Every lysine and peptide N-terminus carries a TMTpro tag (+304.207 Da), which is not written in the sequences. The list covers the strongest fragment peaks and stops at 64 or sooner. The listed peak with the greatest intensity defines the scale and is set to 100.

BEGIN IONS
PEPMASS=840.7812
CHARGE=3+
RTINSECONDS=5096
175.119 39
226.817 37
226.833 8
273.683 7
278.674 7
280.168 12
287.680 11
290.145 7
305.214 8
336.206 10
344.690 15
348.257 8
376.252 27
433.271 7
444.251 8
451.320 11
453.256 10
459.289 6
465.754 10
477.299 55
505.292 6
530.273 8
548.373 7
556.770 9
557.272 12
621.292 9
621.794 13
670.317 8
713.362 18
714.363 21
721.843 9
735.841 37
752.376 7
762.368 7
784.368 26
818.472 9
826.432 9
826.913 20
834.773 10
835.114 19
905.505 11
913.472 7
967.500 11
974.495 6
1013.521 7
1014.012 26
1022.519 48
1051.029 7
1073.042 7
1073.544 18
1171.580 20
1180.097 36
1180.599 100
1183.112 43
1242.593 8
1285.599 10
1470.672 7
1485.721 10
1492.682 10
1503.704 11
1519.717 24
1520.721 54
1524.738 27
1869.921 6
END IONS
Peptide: ATPPFSLSLNEELEELRDR
Posterior probability: 99%
Formula: C104[13C]7H179N27[15N]2O37
Theoretical neutral mass: 2519.3192 Da
Precursor mass error: +1.0 ppm
Cleavages seen: 10 of 18
Protein match: DNA 3'-5' helicase (Bd3139, Q6MIL6)
Residues whose order the peaks leave open: P3-F5, L7-E11, L13-E14, L16-R17
Peak annotations:
* 477.30 = b2+
* 1022.52 = y17++
* 175.12 = y1+
* 376.25 = b1+
* 1014.01 = y17-NH3++
* 835.11 = precursor-H2O+++ M+1
* 344.69 = y5++
* 280.17 = y4++
* 905.51 = b6+
* 834.77 = precursor-H2O+++
* 465.75 = y7++
* 1285.60 = y10-NH3+
* 1485.72 = y12-NH3+
* 818.47 = b5+
* 348.26 = a1+
* 530.27 = y8++
* 305.21 = cleaved tag
* 290.15 = y2+
* 913.47 = y7-NH3+
* 1013.52 = y17-H2O++
* 1073.04 = y18++
* 459.29 = b2-H2O+

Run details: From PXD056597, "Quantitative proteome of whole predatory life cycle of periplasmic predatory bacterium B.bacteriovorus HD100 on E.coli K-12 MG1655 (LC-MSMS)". Sampled organism(s): Bdellovibrio bacteriovorus HD100. Recorded for this sample: strain: HD100 and K-12 MG1655; material: cell pellet; genotype: wild type; medium: Ca/HEPES buffer. Proteolysis: trypsin. Data acquired on Orbitrap Fusion Lumos.